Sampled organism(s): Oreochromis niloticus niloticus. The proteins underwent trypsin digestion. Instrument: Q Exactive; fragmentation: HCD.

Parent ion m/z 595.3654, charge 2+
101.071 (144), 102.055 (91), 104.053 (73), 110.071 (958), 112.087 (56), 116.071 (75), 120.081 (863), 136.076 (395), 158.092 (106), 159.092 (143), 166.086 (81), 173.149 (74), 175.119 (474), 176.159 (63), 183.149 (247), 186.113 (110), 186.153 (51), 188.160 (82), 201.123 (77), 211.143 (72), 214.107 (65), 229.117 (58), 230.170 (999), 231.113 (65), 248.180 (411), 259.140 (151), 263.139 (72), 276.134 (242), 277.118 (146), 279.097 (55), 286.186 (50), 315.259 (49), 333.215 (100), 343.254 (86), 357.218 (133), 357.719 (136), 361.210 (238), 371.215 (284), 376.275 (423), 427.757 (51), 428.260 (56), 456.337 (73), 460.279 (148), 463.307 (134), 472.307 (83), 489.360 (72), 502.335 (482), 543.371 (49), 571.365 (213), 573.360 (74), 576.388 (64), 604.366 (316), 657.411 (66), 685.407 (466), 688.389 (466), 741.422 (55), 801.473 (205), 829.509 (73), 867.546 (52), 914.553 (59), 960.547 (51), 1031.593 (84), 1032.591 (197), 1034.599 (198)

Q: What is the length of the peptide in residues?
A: Peptide length = 8 residues.

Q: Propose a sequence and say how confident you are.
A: (+229.16)-MVLDLLTR (secure)

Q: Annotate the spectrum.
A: 104.05 Imm-M, 112.09 Imm-R-NH3, 158.09 y1-NH3, 175.12 y1, 230.17 intact tag, 259.14 y2-NH3, 333.22 a1, 361.21 b1, 460.28 b2, 502.34 y4, 573.36 b3, 688.39 b4, 801.47 b5, 829.51 y7, 914.55 b6

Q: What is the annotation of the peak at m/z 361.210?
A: At m/z 361.210: b1, corresponding to the first residue (M), charge 1+.

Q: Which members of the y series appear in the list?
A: y1, y4 and y7.